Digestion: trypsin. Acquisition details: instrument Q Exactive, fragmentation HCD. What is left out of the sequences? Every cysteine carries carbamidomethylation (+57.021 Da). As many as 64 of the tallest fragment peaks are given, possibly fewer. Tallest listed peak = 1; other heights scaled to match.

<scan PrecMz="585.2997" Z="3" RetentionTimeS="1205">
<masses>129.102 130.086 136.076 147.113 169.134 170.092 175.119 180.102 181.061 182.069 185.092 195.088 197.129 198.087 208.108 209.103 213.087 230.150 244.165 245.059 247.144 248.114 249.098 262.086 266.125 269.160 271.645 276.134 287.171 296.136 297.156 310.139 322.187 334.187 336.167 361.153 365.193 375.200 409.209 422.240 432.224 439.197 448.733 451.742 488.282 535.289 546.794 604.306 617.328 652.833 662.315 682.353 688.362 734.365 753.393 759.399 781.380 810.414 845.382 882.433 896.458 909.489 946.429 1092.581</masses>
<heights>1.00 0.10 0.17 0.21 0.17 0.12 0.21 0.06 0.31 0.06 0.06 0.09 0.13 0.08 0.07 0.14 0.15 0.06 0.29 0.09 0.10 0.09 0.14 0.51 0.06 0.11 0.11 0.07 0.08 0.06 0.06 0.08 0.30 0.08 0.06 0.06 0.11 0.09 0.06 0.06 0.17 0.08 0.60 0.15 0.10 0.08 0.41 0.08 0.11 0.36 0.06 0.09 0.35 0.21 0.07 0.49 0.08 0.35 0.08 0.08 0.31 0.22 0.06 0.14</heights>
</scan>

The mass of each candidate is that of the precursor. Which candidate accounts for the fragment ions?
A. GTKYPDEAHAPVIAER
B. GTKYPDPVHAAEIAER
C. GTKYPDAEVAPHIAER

GTKYPDPVHAAEIAER (B). b and y ions matched in the spectrum: 10 for A, 15 for B and 10 for C.

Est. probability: 99%
Interpreted peaks: y8 2+ at 448.733, y7 at 759.399, y10 2+ at 546.794, y12 2+ at 652.833, y6 at 688.362, y8 at 896.458, y1 at 175.119, y13 2+ at 734.365, b4-H2O at 432.224, imm Y at 136.076, y10 at 1092.581, y5 at 617.328, b3-H2O at 269.160, y4 at 488.282, y3 at 375.200, y11 2+ at 604.306, int. PVH at 334.187, b15-H2O 2+ at 781.380, b3 at 287.171, int. PDP at 310.139, b6 at 662.315, int. PDPV at 409.209